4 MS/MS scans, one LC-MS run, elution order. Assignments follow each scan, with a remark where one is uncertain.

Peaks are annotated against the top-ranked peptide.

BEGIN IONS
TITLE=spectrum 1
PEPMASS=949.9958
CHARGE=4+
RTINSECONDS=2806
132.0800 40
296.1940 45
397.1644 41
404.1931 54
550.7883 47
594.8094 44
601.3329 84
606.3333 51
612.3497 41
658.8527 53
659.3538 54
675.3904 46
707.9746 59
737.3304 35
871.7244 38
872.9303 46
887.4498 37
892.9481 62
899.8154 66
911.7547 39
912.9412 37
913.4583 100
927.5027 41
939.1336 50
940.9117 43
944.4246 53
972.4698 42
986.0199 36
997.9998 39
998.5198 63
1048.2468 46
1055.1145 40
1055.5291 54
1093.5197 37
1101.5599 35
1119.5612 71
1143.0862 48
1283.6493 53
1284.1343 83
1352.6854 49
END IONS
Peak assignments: {"404.1931": "y3 +PC[+57.0215]K", "1352.6854": "y11", "912.9412": "y15^2", "997.9998": "y17^2 +GI", "1283.6493": "y22^2", "892.9481": "y31^4", "606.3333": "b6", "658.8527": "b12^2", "986.0199": "b18^2", "659.3538": "b12^2+i"}
Potential peptides:
#1 LLGHGQPLNWISLEQNGIMVELPQLTIHQMPC[+57.0215]K via the M+2 peak, very low
#2 LLGHGQPLNWISLEQN[+0.9840]GIMVELPQLTIHQMPC[+57.0215]K via the M+1 peak, very low

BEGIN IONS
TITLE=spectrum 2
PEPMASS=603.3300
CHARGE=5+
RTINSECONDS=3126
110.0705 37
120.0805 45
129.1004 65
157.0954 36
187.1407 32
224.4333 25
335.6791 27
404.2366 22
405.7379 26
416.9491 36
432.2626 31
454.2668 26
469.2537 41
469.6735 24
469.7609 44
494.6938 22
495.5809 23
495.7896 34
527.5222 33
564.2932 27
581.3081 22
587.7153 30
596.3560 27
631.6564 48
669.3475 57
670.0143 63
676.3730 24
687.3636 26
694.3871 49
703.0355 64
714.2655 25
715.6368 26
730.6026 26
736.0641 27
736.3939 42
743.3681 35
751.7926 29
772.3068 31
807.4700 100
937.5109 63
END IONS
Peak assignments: {"335.6791": "y6^2", "937.5109": "y9 +PAV", "469.2537": "y9^2", "495.5809": "y14^3", "631.6564": "y18^3", "669.3475": "y19^3 +L", "703.0355": "y20^3 +T", "736.0641": "y21^3 +V", "157.0954": "b1 +[+43.0058]-L", "581.3081": "b5", "694.3871": "b6 +L", "807.4700": "b7 +L", "404.2366": "b7^2", "596.3560": "b11^2", "676.3730": "b6-H2O", "129.1004": "a1", "110.0705": "imm H", "120.0805": "imm F", "736.3939": "y21^3+i"}
Potential peptides:
#1 [+43.0058]-LLSHSLLVTLASHLPSDFTPAVHASLDK, very low

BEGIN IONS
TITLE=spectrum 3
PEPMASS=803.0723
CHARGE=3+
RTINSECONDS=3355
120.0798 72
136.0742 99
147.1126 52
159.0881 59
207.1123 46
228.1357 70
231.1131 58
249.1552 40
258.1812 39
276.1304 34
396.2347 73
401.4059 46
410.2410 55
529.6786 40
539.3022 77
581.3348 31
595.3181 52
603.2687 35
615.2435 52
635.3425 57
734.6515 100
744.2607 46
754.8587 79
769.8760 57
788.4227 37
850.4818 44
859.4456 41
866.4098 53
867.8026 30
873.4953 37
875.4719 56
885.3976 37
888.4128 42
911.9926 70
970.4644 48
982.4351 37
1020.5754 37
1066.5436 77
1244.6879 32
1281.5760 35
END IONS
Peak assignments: none made
Potential peptides: no reliable match

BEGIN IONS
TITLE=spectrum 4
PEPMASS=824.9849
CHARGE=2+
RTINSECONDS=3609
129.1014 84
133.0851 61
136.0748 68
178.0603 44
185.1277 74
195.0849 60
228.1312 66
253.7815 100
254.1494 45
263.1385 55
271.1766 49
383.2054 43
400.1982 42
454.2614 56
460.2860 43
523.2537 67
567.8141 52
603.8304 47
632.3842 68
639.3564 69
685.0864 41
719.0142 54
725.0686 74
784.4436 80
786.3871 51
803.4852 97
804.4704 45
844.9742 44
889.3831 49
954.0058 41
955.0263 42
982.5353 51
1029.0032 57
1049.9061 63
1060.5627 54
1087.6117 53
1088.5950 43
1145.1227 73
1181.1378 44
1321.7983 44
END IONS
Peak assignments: none made
Potential peptides: unassigned

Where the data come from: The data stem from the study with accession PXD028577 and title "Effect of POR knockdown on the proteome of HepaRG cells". Organism(s): Homo sapiens. Proteomic effects of CRISPR/Cas9-mediated POR knockdown in the human hepatic cell line HepaRG were studied. Two independent POR knockdown lines were compared with a vector control line using label-free LC-MS/MS, with three biological replicates each. Sample details: strain: HepaRG; material: differentiated HepaRG cells. Digestion was done with trypsin. The instrument used was 6550 iFunnel Q-TOF LC/MS.